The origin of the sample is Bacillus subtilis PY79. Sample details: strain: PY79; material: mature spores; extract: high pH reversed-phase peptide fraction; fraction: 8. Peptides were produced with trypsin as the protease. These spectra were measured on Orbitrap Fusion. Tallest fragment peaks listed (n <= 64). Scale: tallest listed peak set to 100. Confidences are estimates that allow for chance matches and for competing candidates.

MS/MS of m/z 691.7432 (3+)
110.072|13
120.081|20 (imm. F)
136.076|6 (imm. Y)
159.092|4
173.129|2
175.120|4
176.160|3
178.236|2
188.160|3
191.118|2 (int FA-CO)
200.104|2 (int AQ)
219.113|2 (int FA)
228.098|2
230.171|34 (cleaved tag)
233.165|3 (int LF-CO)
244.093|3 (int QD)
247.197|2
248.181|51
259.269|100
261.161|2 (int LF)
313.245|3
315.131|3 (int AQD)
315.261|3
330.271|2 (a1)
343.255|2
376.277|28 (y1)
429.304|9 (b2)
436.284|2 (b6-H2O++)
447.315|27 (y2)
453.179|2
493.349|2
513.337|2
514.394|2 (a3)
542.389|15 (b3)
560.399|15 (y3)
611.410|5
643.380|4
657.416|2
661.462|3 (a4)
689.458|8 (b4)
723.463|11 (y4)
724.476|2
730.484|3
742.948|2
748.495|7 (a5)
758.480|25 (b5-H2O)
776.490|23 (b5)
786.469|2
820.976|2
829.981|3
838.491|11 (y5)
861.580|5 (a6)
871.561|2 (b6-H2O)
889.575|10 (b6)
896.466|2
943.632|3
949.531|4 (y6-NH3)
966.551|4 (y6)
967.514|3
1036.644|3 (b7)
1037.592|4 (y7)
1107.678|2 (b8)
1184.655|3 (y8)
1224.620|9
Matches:
- K(tmt)ALFSIFAQDYLAK(tmt) | 95%
Theoretical neutral mass: 2072.2076 Da; Cleavages seen: 12 of 13; Organism: Bacillus subtilis; Measured neutral mass: 2072.208 Da; Order not shown by the fragments: K1-A2